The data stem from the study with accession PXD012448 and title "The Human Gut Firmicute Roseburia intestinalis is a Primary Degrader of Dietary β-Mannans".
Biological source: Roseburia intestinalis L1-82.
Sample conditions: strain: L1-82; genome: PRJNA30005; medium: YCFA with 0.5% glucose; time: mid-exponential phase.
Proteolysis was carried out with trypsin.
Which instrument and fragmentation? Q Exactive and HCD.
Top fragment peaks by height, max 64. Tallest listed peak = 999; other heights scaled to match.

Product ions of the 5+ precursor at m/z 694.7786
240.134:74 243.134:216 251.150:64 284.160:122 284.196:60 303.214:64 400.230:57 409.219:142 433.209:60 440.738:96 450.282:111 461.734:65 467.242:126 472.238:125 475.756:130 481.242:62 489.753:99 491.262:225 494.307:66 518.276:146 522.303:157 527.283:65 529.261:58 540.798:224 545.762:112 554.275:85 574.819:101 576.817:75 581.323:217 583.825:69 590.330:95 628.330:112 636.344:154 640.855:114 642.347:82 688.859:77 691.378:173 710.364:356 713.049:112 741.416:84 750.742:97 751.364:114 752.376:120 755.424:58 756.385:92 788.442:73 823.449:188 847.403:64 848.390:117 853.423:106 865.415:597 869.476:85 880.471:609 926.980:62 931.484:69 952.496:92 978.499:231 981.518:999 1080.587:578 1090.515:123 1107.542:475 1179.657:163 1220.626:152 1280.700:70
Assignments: 303.214: y2 +RK, 450.282: y3 +F, 581.323: y4 +M, 710.364: y5 +E, 823.449: y6 +I, 880.471: y7 +G, 440.738: y7++, 981.518: y8 +T, 491.262: y8++, 1080.587: y9 +V, 540.798: y9++, 1179.657: y10 +V, 590.330: y10++, 1280.700: y11 +T, 640.855: y11++, 691.378: y12++ +T, 926.980: y16++, 713.049: y19+++ +GVK, 750.742: y20+++ +L, 788.442: y21+++ +I, 409.219: b4, 522.303: b5 +L, 636.344: b6 +N, 865.415: b8 +DN, 433.209: b8++, 978.499: b9 +L, 489.753: b9++, 1107.542: b10 +E, 554.275: b10++, 1220.626: b11 +I, 931.484: b17++, 847.403: b8-H2O, 848.390: b8-NH3, 481.242: b9-NH3++, 1090.515: b10-NH3, 545.762: b10-NH3++, 494.307: a5, 243.134: int LE, 251.150: int LH, 284.196: int ILG, 472.238: int VKED
Potential peptides:
1) GTLHLNDNLEILGVKEDVQTTVVTGIEMFRK (0.99)
Mods: none | Elemental formula: C152H253N41O49S | Theoretical neutral mass: 3468.8287 Da | Mass error: +8.0 ppm | Explained intensity: 79% | From protein: Elongation factor Tu (tuf, C7GG86) | Measured neutral mass: 3468.857 Da